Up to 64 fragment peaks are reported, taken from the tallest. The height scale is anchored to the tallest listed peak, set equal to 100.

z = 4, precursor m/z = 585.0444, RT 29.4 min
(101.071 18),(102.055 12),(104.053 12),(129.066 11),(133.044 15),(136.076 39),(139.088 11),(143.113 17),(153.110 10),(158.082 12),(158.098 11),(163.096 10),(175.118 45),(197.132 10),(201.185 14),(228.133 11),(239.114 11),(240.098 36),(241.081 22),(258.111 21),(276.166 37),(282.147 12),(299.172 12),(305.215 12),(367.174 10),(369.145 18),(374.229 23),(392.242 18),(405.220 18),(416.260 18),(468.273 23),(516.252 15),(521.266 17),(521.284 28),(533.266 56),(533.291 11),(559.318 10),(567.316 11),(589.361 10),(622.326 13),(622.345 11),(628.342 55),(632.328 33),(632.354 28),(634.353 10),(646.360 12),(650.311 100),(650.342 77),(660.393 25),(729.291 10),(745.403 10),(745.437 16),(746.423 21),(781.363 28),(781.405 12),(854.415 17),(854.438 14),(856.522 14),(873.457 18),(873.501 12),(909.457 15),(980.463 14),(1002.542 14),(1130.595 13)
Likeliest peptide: (+304.21)-SEEMQAVQQEQLVQETR (almost certain)
Chemical formula: C89[13C]7H161N28[15N]O36S
Monoisotopic mass: 2336.1585 Da
Error: -4.3 ppm
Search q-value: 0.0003
Fragment annotation: immonium Q at 101.07, immonium E at 102.06, immonium M at 104.05, y1 at 175.12, y2 at 276.17, int QAV at 299.17, b1 at 392.24, b2 at 521.28, y4 at 533.27, a3 at 622.33, y5 at 632.33, b4 at 781.36, b6 at 980.46

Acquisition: The sample was taken from Felis catus. Experimental condition: time: 7 days post-infection. For digestion, trypsin was used. Data were collected on TripleTOF 5600.